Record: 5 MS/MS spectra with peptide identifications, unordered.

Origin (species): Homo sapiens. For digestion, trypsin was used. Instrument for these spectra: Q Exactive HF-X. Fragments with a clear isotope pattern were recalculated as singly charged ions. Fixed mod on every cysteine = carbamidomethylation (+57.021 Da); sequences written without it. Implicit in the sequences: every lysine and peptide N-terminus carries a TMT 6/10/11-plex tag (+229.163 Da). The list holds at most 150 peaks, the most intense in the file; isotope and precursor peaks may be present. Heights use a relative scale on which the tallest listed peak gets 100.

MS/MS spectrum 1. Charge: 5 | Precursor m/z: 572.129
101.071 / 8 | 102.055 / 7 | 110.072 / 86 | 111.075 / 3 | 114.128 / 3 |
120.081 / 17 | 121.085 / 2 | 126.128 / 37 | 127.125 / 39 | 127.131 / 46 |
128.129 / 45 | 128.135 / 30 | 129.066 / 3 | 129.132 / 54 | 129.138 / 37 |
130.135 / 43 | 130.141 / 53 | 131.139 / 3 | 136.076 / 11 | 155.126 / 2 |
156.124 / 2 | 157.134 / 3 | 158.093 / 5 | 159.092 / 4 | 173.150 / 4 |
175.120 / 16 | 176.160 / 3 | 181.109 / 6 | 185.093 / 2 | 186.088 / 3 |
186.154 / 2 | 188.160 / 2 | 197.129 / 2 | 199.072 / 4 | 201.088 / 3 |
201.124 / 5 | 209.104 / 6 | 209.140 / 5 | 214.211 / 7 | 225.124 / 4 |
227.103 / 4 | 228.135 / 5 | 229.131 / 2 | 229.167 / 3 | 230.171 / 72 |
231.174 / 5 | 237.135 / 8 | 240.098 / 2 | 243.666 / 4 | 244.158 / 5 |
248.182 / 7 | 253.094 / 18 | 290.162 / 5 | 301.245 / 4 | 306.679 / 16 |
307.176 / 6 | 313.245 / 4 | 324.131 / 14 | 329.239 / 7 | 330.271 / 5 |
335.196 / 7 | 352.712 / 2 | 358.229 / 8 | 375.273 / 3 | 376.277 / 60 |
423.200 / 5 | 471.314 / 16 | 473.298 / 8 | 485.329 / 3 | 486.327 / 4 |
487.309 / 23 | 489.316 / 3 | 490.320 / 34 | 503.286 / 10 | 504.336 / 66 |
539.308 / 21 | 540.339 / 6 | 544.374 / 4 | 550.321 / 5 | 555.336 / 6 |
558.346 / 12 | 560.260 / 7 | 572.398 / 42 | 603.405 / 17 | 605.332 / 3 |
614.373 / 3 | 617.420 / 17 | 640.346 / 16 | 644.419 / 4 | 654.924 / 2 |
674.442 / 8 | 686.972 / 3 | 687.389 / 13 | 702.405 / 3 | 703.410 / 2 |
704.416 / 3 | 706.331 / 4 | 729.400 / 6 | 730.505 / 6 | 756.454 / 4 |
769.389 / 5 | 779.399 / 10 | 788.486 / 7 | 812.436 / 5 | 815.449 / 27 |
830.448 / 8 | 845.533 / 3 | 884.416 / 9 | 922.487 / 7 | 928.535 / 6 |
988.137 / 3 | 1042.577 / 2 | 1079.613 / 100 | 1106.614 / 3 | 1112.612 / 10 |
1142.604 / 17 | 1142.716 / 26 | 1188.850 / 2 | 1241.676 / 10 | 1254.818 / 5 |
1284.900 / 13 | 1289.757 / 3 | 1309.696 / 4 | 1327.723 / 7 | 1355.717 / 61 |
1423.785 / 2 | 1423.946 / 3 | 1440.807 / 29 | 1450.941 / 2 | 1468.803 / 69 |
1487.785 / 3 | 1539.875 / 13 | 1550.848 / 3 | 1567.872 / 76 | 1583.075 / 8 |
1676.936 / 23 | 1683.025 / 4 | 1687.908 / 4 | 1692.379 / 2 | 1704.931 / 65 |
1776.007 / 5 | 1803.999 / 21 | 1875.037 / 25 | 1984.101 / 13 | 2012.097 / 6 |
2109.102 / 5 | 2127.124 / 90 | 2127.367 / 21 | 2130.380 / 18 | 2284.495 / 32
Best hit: CLHEDKNLVHVAHDLIQK (prob. 99%)
Chemical formula: C118[13C]12H213N32[15N]3O34S; Organism: Homo sapiens; Neutral mass: 2855.609 Da
Interpreted peaks:
m/z 101.07: immonium Q
m/z 102.06: immonium E
m/z 110.07: immonium H
m/z 111.08: immonium H M+1
m/z 126.13: reporter
m/z 127.13: reporter
m/z 127.13: reporter
m/z 128.13: reporter
m/z 128.14: reporter
m/z 129.13: reporter
m/z 129.14: reporter
m/z 130.14: reporter
m/z 130.14: reporter
m/z 131.14: reporter
m/z 181.11: AH-CO internal
m/z 209.10: AH internal
m/z 209.14: VH-CO internal
m/z 228.14: NL internal
m/z 230.17: intact tag
m/z 231.17: intact tag M+1
m/z 237.14: VH internal
m/z 244.16: y2-NH3 2+
m/z 253.09: HD internal
m/z 324.13: AHD internal
m/z 376.28: y1
m/z 423.20: VAHD internal
m/z 486.33: y2-H2O
m/z 487.31: y2-NH3
m/z 503.29: b2
m/z 504.34: y2
m/z 617.42: y3
m/z 640.35: b3
m/z 730.51: y4
m/z 769.39: b4
m/z 845.53: y5
m/z 884.42: b5
m/z 1241.68: b6
m/z 1289.76: y9
m/z 1327.72: a7
m/z 1355.72: b7
m/z 1440.81: a8
m/z 1468.80: b8
m/z 1539.88: a9
m/z 1550.85: b9-NH3
m/z 1567.87: b9
m/z 1676.94: a10
m/z 1687.91: b10-NH3
m/z 1704.93: b10
m/z 1776.01: a11
m/z 1804.00: b11
m/z 1875.04: b12
m/z 1984.10: a13
m/z 2012.10: b13
m/z 2109.10: b14-H2O
m/z 2127.12: b14

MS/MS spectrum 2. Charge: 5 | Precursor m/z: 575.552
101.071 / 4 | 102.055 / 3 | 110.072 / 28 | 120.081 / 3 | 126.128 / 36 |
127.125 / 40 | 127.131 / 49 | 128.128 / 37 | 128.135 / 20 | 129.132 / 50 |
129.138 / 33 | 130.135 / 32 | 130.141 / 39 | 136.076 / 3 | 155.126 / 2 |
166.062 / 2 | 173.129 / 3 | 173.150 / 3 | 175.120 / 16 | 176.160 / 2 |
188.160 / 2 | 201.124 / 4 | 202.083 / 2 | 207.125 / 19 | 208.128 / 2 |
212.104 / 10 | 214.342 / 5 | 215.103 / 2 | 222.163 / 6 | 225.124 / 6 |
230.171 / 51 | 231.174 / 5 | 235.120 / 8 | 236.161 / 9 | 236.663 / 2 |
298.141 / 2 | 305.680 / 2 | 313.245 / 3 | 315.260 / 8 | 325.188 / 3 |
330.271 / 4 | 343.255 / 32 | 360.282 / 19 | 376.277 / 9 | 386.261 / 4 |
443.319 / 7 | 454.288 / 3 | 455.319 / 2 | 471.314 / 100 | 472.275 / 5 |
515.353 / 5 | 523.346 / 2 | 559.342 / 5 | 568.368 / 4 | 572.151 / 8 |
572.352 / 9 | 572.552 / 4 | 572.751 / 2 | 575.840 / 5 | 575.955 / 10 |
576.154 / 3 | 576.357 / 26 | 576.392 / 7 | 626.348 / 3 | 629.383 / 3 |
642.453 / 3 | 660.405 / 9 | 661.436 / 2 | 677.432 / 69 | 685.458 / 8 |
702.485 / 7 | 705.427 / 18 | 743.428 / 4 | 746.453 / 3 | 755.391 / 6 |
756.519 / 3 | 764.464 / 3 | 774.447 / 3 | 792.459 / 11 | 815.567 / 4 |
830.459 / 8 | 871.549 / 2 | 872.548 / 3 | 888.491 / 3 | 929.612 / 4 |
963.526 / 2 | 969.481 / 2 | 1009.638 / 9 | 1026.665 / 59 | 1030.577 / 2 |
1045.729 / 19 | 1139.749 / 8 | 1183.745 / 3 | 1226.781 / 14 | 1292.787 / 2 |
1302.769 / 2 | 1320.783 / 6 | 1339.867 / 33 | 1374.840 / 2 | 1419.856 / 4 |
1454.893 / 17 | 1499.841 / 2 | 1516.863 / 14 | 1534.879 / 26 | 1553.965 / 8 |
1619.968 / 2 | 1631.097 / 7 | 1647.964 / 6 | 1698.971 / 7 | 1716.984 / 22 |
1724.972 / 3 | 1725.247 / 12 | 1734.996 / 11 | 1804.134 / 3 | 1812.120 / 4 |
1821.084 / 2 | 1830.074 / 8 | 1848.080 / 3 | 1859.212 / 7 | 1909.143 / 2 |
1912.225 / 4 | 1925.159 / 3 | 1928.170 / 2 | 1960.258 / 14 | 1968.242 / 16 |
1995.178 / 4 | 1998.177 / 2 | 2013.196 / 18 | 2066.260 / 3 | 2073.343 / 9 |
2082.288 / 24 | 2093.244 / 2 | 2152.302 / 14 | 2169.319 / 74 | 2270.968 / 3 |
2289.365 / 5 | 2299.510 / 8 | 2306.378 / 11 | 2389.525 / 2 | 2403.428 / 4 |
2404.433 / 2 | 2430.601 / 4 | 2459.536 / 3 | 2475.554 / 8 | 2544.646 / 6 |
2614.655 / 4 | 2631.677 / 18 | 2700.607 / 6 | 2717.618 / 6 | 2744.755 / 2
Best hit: LQPHSNGKVDLSLPNIGIKR (prob. 99%)
Chemical formula: C120[13C]12H224N33[15N]3O34; Organism: Homo sapiens; Neutral mass: 2872.724 Da
Interpreted peaks:
m/z 101.07: immonium Q
m/z 110.07: immonium H
m/z 126.13: reporter
m/z 127.13: reporter
m/z 127.13: reporter
m/z 128.13: reporter
m/z 128.14: reporter
m/z 129.13: reporter
m/z 129.14: reporter
m/z 130.14: reporter
m/z 130.14: reporter
m/z 173.13: LS-CO internal
m/z 175.12: y1
m/z 201.12: LS internal
m/z 202.08: SN internal
m/z 207.13: PH-CO internal
m/z 208.13: PH-CO internal M+1
m/z 212.10: PN internal
m/z 215.10: VD internal
m/z 230.17: intact tag
m/z 231.17: intact tag M+1
m/z 235.12: PH internal
m/z 315.26: a1
m/z 325.19: LPN internal
m/z 343.26: b1
m/z 443.32: a2
m/z 454.29: b2-NH3
m/z 471.31: b2
m/z 515.35: y2-NH3
m/z 568.37: b3
m/z 572.15: parent-NH3 5+
m/z 572.35: parent-NH3 5+ M+1
m/z 572.55: parent-NH3 5+ M+2
m/z 572.75: parent-NH3 5+ M+3
m/z 629.38: GKVD internal
m/z 661.44: y10-H2O 2+
m/z 677.43: a4
m/z 685.46: y4-NH3
m/z 702.49: y4
m/z 705.43: b4
m/z 764.46: a5
m/z 774.45: b5-H2O
m/z 792.46: b5
m/z 815.57: y5
m/z 888.49: b6-H2O
m/z 929.61: y6
m/z 963.53: b7
m/z 1009.64: y7-NH3
m/z 1026.67: y7
m/z 1139.75: y8
m/z 1226.78: y9
m/z 1292.79: a8
m/z 1302.77: b8-H2O
m/z 1320.78: b8
m/z 1339.87: y10
m/z 1419.86: b9
m/z 1454.89: y11
m/z 1516.86: b10-H2O
m/z 1534.88: b10
m/z 1553.97: y12
m/z 1619.97: a11
m/z 1647.96: b11
m/z 1716.98: b12-H2O
m/z 1735.00: b12
m/z 1830.07: b13-H2O
m/z 1848.08: b13
m/z 1968.24: y14
m/z 2082.29: y15
m/z 2152.30: y16-NH3
m/z 2169.32: y16
m/z 2289.37: y17-NH3
m/z 2306.38: y17
m/z 2403.43: y18
m/z 2404.43: y18 M+1

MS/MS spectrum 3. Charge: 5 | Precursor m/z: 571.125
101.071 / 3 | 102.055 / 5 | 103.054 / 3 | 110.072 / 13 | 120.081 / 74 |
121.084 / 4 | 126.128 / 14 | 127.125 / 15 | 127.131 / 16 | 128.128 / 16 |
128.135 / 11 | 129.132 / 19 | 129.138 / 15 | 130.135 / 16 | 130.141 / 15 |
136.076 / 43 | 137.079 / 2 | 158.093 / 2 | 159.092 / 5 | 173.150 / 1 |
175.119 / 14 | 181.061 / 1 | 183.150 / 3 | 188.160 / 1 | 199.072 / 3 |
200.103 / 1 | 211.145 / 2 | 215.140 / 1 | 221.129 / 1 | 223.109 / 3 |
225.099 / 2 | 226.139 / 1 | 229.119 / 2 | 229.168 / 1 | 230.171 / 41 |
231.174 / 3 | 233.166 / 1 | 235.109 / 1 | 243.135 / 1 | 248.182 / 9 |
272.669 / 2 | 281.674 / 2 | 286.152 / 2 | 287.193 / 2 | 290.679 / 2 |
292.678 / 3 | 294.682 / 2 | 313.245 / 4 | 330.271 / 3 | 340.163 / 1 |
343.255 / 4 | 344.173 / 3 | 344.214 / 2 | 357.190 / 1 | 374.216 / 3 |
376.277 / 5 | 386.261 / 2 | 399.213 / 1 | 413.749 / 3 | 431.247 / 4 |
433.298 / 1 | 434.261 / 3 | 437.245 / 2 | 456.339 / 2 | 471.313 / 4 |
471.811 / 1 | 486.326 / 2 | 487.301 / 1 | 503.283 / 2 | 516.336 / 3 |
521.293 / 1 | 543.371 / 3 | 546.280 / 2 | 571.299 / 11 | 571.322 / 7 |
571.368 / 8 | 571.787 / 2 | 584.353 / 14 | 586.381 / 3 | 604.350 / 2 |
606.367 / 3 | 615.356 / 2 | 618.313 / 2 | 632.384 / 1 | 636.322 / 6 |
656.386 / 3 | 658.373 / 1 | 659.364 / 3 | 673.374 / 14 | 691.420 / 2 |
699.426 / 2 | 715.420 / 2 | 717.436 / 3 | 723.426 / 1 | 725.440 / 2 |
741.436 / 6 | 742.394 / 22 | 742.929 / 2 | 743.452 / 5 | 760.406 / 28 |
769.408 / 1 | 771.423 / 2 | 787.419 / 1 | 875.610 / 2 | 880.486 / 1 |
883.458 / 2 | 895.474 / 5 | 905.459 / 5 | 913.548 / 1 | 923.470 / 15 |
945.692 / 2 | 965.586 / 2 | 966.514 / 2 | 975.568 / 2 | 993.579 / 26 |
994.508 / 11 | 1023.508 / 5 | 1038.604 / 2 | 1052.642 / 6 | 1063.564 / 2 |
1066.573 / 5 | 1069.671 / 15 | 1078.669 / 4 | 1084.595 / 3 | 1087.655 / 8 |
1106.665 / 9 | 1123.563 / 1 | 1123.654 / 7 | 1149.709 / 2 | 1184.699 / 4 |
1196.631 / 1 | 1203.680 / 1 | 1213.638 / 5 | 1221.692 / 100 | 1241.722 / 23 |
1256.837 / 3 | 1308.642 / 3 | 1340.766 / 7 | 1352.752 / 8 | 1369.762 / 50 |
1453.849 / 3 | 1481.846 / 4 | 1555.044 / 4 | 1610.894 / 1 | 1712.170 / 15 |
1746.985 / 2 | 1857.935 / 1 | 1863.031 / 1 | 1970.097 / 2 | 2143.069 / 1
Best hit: GFSDKLDFLEGDQKPLAQR (prob. 99%)
Chemical formula: C120[13C]12H210N29[15N]3O37; Organism: Homo sapiens; Neutral mass: 2850.589 Da
Interpreted peaks:
m/z 101.07: immonium Q
m/z 102.06: immonium E
m/z 120.08: immonium F
m/z 121.08: immonium F M+1
m/z 126.13: reporter
m/z 127.13: reporter
m/z 127.13: reporter
m/z 128.13: reporter
m/z 128.14: reporter
m/z 129.13: reporter
m/z 129.14: reporter
m/z 130.14: reporter
m/z 130.14: reporter
m/z 158.09: y1-NH3
m/z 175.12: y1
m/z 183.15: PL-CO internal
m/z 200.10: AQ internal
m/z 211.15: PL internal
m/z 215.14: LE-CO internal
m/z 229.12: LD internal
m/z 230.17: intact tag
m/z 231.17: intact tag M+1
m/z 235.11: FS internal
m/z 243.14: LE internal
m/z 286.15: y2-NH3
m/z 287.19: b1
m/z 292.68: y5 2+
m/z 357.19: y3-NH3
m/z 374.22: y3
m/z 434.26: b2
m/z 471.31: y6 2+
m/z 471.81: y6 2+ M+1
m/z 486.33: QK internal
m/z 487.30: y4
m/z 503.28: b3-H2O
m/z 521.29: b3
m/z 584.35: y5
m/z 586.38: DKL internal
m/z 618.31: b4-H2O
m/z 636.32: b4
m/z 658.37: GDQK internal
m/z 883.46: b12-NH3 2+
m/z 965.59: a5
m/z 975.57: b5-H2O
m/z 993.58: b5
m/z 1052.64: y7-NH3
m/z 1069.67: y7
m/z 1078.67: a6
m/z 1106.67: b6
m/z 1184.70: y8
m/z 1203.68: b7-H2O
m/z 1221.69: b7
m/z 1241.72: y9
m/z 1352.75: y10-H2O
m/z 1453.85: a9
m/z 1481.85: b9
m/z 1610.89: b10

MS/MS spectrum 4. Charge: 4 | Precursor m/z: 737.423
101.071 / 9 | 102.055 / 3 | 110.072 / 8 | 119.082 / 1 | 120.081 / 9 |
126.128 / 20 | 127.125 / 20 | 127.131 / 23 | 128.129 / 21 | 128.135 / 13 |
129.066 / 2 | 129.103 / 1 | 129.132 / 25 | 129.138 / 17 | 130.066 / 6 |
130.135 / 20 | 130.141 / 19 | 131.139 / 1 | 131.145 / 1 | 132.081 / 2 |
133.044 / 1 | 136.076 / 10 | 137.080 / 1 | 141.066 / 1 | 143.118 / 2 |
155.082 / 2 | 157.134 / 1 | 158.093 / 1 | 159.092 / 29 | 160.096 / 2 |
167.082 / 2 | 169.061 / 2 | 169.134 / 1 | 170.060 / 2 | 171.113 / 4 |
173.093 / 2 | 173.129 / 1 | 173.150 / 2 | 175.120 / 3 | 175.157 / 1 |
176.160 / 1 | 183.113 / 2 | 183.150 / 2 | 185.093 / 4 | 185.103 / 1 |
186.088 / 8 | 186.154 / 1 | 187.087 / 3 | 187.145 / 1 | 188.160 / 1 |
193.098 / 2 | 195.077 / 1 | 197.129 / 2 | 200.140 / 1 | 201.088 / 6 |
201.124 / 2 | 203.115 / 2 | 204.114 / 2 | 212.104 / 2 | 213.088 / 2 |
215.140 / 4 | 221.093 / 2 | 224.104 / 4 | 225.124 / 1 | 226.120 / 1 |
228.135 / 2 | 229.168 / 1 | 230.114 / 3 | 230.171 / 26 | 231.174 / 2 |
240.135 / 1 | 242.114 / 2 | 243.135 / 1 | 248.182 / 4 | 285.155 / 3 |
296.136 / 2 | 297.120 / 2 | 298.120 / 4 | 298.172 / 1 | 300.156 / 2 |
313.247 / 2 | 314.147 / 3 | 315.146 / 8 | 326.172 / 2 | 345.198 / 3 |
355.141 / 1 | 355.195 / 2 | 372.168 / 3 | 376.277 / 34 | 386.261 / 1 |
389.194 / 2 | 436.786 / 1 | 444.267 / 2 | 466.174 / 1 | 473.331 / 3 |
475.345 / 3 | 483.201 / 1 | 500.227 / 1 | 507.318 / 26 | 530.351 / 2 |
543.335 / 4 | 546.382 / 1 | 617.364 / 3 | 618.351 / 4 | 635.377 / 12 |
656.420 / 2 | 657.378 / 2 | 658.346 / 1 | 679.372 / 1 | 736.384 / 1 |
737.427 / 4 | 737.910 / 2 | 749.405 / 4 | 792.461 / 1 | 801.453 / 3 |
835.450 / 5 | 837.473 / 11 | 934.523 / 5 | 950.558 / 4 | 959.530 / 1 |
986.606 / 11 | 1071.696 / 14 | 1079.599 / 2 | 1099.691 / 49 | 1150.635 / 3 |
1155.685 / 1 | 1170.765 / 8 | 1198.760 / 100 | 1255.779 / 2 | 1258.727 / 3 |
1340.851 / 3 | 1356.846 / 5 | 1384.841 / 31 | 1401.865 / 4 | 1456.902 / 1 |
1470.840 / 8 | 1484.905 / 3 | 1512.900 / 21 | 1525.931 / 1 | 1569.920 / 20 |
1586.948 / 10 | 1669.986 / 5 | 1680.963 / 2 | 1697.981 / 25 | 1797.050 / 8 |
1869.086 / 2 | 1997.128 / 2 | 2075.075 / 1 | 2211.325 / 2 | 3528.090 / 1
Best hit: DKGLGGLVWQGQVAELTTQMK (prob. 99%)
Chemical formula: C123[13C]12H223N30[15N]3O37S; Organism: Homo sapiens; Neutral mass: 2945.663 Da
Interpreted peaks:
m/z 101.07: immonium Q
m/z 102.06: immonium E
m/z 126.13: reporter
m/z 127.13: reporter
m/z 127.13: reporter
m/z 128.13: reporter
m/z 128.14: reporter
m/z 129.13: reporter
m/z 129.14: reporter
m/z 130.14: reporter
m/z 130.14: reporter
m/z 131.14: reporter
m/z 131.15: reporter
m/z 143.12: GL-CO internal
m/z 158.09: QG-CO internal
m/z 159.09: immonium W
m/z 160.10: immonium W M+1
m/z 171.11: GL internal
m/z 173.09: AE-CO internal
m/z 186.09: QG internal
m/z 187.15: LT-CO internal
m/z 197.13: LT-H2O internal
m/z 200.14: QV-CO internal
m/z 201.09: AE internal
m/z 212.10: TQ-H2O internal
m/z 215.14: LT internal
m/z 225.12: EL-H2O internal
m/z 228.14: QV internal
m/z 230.11: TQ internal
m/z 230.17: intact tag
m/z 231.17: intact tag M+1
m/z 243.14: EL internal
m/z 285.16: GQV internal
m/z 300.16: VAE internal
m/z 314.15: QGQ internal
m/z 315.15: WQ internal
m/z 345.20: b1
m/z 372.17: WQG internal
m/z 376.28: y1
m/z 436.79: b4 2+
m/z 500.23: WQGQ internal
m/z 507.32: y2
m/z 617.36: y3-H2O
m/z 618.35: y3-NH3
m/z 635.38: y3
m/z 737.43: parent 4+
m/z 837.47: y5
m/z 950.56: y6
m/z 986.61: b6
m/z 1071.70: a7
m/z 1079.60: y7
m/z 1099.69: b7
m/z 1150.64: y8
m/z 1170.77: a8
m/z 1198.76: b8
m/z 1356.85: a9
m/z 1384.84: b9
m/z 1484.91: a10
m/z 1512.90: b10
m/z 1569.92: b11
m/z 1669.99: a12
m/z 1680.96: b12-NH3
m/z 1697.98: b12
m/z 1797.05: b13
m/z 1997.13: b15

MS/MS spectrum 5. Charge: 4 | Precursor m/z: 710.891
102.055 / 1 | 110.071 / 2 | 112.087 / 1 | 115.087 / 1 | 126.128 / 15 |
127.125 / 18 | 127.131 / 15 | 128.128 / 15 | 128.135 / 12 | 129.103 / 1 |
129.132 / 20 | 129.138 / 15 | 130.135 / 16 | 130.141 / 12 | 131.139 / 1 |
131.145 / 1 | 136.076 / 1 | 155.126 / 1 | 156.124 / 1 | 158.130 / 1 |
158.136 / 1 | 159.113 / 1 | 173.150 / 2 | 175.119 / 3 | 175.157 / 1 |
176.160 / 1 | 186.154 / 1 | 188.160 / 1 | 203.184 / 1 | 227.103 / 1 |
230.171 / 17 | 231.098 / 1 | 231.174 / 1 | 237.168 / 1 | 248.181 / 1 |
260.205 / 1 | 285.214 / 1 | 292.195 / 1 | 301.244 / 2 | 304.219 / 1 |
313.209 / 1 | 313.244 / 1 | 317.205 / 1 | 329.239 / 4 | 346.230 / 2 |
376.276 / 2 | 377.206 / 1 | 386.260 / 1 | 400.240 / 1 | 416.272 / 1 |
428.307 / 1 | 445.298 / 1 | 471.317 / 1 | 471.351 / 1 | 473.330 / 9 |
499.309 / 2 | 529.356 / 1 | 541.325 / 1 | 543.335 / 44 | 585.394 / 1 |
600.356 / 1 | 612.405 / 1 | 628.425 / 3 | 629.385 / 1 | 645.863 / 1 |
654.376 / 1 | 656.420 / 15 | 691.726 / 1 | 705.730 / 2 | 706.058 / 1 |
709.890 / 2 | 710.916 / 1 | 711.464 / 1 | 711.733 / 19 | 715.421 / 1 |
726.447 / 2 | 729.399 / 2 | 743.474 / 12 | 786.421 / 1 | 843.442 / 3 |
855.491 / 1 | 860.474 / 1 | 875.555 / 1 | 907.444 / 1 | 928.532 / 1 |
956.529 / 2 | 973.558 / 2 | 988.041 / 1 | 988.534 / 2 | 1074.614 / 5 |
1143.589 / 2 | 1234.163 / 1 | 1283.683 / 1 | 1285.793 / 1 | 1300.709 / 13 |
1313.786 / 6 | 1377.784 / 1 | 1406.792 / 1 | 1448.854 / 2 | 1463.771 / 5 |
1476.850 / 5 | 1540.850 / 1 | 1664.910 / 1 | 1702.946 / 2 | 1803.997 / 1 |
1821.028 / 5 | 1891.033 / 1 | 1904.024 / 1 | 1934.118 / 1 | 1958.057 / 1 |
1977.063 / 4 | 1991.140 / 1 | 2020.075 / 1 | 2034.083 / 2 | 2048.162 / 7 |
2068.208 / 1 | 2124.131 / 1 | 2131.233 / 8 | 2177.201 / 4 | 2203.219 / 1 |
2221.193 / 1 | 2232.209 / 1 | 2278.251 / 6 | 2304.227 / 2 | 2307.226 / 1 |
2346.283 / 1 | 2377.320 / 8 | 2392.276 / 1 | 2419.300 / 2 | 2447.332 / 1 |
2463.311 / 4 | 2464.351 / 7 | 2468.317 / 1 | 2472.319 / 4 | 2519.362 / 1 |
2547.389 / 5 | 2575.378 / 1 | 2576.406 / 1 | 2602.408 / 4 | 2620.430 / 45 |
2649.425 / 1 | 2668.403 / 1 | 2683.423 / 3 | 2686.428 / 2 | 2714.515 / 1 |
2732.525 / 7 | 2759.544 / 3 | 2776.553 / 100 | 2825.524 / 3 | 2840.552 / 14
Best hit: M[Oxidation]SVTEGGIKYPETTEGGRPK (prob. 99%)
Chemical formula: C115[13C]12H209N28[15N]3O39S; Organism: Homo sapiens; Neutral mass: 2839.535 Da
Interpreted peaks:
m/z 102.06: immonium E
m/z 112.09: immonium R-NH3
m/z 126.13: reporter
m/z 127.13: reporter
m/z 127.13: reporter
m/z 128.13: reporter
m/z 128.14: reporter
m/z 129.13: reporter
m/z 129.14: reporter
m/z 130.14: reporter
m/z 130.14: reporter
m/z 131.14: reporter
m/z 131.15: reporter
m/z 136.08: immonium Y
m/z 230.17: intact tag
m/z 231.17: intact tag M+1
m/z 237.17: y2 2+
m/z 376.28: y1
m/z 377.21: b1
m/z 400.24: b2-CH4SO
m/z 473.33: y2
m/z 499.31: b3-CH4SO
m/z 585.39: GGIK internal
m/z 600.36: b4-CH4SO
m/z 612.41: y3-NH3
m/z 726.45: y5-NH3
m/z 729.40: b5-CH4SO
m/z 743.47: y5
m/z 786.42: b6-CH4SO
m/z 843.44: b7-CH4SO
m/z 855.49: y6-NH3
m/z 907.44: b7
m/z 956.53: b8-CH4SO
m/z 973.56: y7
m/z 1074.61: y8
m/z 1283.68: y10-NH3
m/z 1300.71: y10
m/z 1313.79: b9-CH4SO
m/z 1377.78: b9
m/z 1463.77: y11
m/z 1476.85: b10-CH4SO
m/z 1540.85: b10
m/z 1702.95: b12-CH4SO
m/z 1804.00: y12-NH3
m/z 1821.03: y12
m/z 1934.12: y13
m/z 1991.14: y14
m/z 2034.08: b15-CH4SO
m/z 2048.16: y15
m/z 2177.20: y16
m/z 2278.25: y17
m/z 2304.23: b18-CH4SO
m/z 2377.32: y18
m/z 2447.33: y19-NH3
m/z 2464.35: y19
m/z 2840.55: parent